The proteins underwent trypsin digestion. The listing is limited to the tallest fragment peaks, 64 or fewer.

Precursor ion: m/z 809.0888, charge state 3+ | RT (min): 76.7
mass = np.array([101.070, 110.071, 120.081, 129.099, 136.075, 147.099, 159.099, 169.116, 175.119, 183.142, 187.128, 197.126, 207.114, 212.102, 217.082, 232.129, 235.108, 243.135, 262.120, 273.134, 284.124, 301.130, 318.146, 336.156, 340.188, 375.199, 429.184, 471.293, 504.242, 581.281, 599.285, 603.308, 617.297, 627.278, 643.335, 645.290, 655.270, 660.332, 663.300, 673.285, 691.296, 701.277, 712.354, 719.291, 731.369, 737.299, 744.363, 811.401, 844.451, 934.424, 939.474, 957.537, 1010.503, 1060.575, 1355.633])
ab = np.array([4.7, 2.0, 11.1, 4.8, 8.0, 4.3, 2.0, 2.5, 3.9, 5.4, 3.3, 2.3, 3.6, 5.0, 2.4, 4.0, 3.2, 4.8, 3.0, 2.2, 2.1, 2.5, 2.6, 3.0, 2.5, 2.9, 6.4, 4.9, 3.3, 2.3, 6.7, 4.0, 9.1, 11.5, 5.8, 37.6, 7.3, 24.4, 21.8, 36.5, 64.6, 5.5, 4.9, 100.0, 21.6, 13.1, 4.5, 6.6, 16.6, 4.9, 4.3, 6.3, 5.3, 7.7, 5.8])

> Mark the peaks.
y6+: 660.332
y7+: 731.369
y8+: 844.451
y9+: 957.537
b13+: 1355.633
b7+: 712.354
Q immonium: 101.070
b9+: 939.474
y5+: 603.308
y1+: 175.119
y4+: 504.242
y3+: 375.199

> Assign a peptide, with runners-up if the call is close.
{"VSIEDPAVQAETDLLIAGVEAER": "99%"}

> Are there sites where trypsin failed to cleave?
There are none.

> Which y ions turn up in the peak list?
y1, y3, y4, y5, y6, y7, y8 and y9.

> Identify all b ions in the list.
b7, b9 and b13.

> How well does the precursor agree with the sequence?
theoretical_mz=809.0867; error=+2.5 ppm.